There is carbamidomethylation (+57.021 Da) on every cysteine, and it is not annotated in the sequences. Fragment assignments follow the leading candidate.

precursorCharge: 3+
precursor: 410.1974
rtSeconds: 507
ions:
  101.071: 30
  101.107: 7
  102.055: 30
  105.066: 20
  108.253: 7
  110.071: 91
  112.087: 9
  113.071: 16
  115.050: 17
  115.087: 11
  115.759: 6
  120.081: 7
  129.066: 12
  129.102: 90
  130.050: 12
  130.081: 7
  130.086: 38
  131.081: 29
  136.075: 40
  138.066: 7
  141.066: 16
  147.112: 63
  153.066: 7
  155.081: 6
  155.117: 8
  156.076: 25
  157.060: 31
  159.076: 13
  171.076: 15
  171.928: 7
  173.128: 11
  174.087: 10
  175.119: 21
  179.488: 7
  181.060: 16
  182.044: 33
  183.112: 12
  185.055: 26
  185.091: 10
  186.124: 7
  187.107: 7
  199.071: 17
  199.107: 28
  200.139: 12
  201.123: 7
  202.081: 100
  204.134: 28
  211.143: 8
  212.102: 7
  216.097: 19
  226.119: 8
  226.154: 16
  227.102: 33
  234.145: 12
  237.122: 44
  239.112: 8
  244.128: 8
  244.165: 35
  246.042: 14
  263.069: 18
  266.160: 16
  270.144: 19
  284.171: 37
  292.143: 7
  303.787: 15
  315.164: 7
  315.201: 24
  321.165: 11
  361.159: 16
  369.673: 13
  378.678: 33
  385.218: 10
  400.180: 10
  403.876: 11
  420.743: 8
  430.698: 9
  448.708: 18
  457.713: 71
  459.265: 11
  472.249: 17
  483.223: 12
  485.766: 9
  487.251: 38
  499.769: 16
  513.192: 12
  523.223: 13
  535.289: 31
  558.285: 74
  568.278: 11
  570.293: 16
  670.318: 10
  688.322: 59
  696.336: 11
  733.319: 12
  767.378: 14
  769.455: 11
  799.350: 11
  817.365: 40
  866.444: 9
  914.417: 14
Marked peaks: y1 +K 147.112, y2 +H 284.171, y3 +T 385.218, y4 +S 472.249, y6 +SE 688.322, y7 +E 817.365, y8 +P 914.417, y8^2+ 457.713, b2 +SN 202.081, b3 +I 315.164, y1-18 129.102, y1-17 130.086, y2-18 266.160, y5-18^2+ 292.143, y6-18 670.318, y7-18 799.350, y7-18^2+ 400.180, y8-18^2+ 448.708, b2-17 185.055, a2 174.087, immonium K 101.107, immonium E 102.055, immonium H 110.071
Peptide call: SNIPESESTHK
Match confidence: 0.99
Modifications: none; Theoretical neutral mass: 1227.5731 Da; Mass error: -2.3 ppm; Bonds covered: 8 of 10; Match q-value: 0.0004; Neutral mass: 1227.570 Da

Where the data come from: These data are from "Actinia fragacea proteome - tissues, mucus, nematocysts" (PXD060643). The sample analysed here came from Actinia fragacea. Conditions of this sample: extract: SDT buffer protein extract, trypsin digest. Digest: trypsin. Peptides were fragmented with HCD and the spectra were recorded on Q Exactive HF.